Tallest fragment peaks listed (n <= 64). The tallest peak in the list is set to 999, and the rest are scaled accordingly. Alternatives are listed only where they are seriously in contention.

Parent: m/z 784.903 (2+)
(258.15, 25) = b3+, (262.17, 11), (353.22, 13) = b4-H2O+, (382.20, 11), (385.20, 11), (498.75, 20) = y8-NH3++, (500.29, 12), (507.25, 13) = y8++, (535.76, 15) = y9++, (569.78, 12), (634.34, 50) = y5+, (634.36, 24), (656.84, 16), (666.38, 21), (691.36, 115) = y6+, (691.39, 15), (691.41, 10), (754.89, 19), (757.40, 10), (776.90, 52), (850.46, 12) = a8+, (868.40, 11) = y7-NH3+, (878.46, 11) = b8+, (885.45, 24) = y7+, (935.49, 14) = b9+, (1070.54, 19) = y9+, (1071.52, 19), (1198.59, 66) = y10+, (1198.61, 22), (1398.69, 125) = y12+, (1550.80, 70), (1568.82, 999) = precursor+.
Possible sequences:
- AVSLQGQH(cam)GPFQSR (prob. 0.40)
- something else (prob. 0.60)
Measured neutral mass: 1567.791 Da

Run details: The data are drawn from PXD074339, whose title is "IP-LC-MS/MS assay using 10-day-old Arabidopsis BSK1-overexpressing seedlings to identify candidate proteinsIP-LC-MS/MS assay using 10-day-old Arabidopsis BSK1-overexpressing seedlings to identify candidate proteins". In terms of species, the sample is from Arabidopsis thaliana. Recorded for this sample: material: seedlings; time: 10 days; extract: anti-GFP immunoprecipitation. The proteins had been digested by trypsin. The instrument was timsTOF Pro, and the fragmentation method was CID.